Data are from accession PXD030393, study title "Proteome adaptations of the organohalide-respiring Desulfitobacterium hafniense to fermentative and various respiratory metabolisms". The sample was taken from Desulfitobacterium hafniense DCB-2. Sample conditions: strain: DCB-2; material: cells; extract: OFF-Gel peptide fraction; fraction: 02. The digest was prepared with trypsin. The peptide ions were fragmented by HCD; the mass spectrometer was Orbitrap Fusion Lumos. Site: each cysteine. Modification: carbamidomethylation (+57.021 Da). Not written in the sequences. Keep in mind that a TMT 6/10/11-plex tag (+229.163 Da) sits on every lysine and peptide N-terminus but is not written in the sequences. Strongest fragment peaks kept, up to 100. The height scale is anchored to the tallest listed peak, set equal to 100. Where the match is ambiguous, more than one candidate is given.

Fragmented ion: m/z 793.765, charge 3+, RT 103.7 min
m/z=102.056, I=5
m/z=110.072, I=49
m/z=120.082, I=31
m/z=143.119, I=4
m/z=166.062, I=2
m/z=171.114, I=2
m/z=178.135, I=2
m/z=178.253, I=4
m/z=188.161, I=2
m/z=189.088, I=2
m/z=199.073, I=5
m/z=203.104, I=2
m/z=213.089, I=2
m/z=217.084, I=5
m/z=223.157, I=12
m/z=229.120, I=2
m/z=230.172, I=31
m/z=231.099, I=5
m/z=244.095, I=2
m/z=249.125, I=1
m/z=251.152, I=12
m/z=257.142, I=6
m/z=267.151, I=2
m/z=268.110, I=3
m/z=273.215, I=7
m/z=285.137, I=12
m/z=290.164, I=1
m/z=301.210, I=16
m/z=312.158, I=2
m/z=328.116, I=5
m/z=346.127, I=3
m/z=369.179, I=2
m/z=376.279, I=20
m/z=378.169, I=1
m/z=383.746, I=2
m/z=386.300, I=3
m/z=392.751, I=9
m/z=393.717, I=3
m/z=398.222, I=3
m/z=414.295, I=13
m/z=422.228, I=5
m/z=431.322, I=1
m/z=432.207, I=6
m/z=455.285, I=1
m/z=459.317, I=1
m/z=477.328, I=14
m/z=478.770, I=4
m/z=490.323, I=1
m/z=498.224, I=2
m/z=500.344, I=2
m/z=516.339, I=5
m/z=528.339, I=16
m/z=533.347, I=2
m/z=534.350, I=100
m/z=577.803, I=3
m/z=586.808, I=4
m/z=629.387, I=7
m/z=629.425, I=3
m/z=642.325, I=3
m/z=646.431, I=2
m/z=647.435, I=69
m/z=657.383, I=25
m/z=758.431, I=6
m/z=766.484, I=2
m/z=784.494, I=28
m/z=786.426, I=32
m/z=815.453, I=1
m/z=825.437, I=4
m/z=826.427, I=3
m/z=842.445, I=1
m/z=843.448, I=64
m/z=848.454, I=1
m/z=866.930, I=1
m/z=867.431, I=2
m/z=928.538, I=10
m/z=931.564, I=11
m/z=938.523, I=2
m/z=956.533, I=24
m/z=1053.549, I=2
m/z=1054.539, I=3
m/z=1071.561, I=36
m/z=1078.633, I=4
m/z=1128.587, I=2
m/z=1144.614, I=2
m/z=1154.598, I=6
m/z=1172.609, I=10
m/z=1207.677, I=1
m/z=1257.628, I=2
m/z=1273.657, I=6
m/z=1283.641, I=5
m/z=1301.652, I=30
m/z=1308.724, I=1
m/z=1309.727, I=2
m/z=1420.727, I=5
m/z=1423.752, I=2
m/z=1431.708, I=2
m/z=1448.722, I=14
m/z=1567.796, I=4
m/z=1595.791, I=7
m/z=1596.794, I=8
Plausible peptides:
* ALNEEGIDTEFFHLGTK (secure, 99%)
Modified residues: only the fixed ones
Elemental formula: C102[13C]8H169N23[15N]2O33
Calculated monoisotopic mass: 2378.2524 Da
Bonds covered: 16 of 16
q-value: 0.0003
Taxon: Desulfitobacterium hafniense
Neutral mass: 2378.273 Da
Fragment assignments: y3 534.350, y4 647.435, b6 843.448, imm. H 110.072, b8 1071.561, b5 786.426, intact tag 230.172, imm. F 120.082, b10 1301.652, y5 784.494, b4 657.383, b7 956.533, y1 376.279, b3 528.339, b1 301.210, y2 477.328, b11 1448.722, b2 414.295, FH internal 285.137, HL internal 251.152, HL-CO internal 223.157, y6 931.564, a7 928.538, b9 1172.609, y5++ 392.751, b12 M+1 1596.794, a4 629.387, b12 1595.791, a1 273.215, a5 758.431, a10 1273.657, b9-H2O 1154.598, FFH internal 432.207, FH-CO internal 257.142, b10-H2O 1283.641, TE internal 231.099, a11 1420.727, DT internal 217.084, DTE-H2O internal 328.116, imm. E 102.056, y3-H2O 516.339, DT-H2O internal 199.073, b6-H2O 825.437, GI-CO internal 143.119, y7 1078.633, a12 1567.796, y4-H2O 629.425, DTE internal 346.127, a2 386.300, FHL internal 398.222, b6-NH3 826.427, b8-NH3 1054.539, GI internal 171.114, a9 1144.614, y5-H2O 766.484, b8-H2O 1053.549, b7-H2O 938.523, ID internal 229.120, TE-CO internal 203.104, a3 500.344, DT-CO internal 189.088, y5-H2O++ 383.746, b11-NH3 1431.708, NE internal 244.095, b13++ M+1 867.431, TE-H2O internal 213.089, y10 1423.752, y9 M+1 1309.727, TEF internal 378.169, a6 815.453, y2-H2O 459.317, b13++ 866.930, y9 1308.724, y8 1207.677